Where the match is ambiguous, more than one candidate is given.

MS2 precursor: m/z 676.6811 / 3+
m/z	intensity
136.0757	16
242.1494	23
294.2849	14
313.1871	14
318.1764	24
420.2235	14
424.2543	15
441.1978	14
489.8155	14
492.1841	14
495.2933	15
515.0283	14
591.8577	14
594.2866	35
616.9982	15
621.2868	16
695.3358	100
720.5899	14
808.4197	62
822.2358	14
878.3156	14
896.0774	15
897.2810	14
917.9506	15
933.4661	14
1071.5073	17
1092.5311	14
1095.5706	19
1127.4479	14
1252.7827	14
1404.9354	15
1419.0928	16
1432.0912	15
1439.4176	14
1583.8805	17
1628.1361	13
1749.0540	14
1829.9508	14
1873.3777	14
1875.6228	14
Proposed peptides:
1. AGLASLYQESSLLTFEGNK (90%)
Elemental formula: C90H142N22O31; Monoisotopic mass: 2027.0211 Da; Precursor mass error: +0.2 ppm; Intensity explained: 43%; Source protein: Uncharacterized protein (CHLRE_07g316000v5, A8I6D1); Protein positions: 24-42; Organism: Chlamydomonas reinhardtii; Observed mass: 2027.021 Da; Order not fixed by the main ion series: A1-L3, S5-E9, S10-L12, F15-E16, G17-K19
Matched peaks: immonium Y at 136.0757, b3 at 242.1494, b4 at 313.1871, y3 at 318.1764, b6-H2O at 495.2933, y5 at 594.2866, y6 at 695.3358, y7 at 808.4197, b9 at 933.4661, y10 at 1095.5706

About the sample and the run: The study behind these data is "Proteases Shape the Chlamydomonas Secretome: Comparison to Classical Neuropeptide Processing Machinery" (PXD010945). Species sampled: Chlamydomonas reinhardtii. The sample: material: soluble secretome of mating gametes; extract: SDS-PAGE gel slice, tryptic digest. The sample was digested using trypsin. Note that the instrument was Orbitrap Fusion.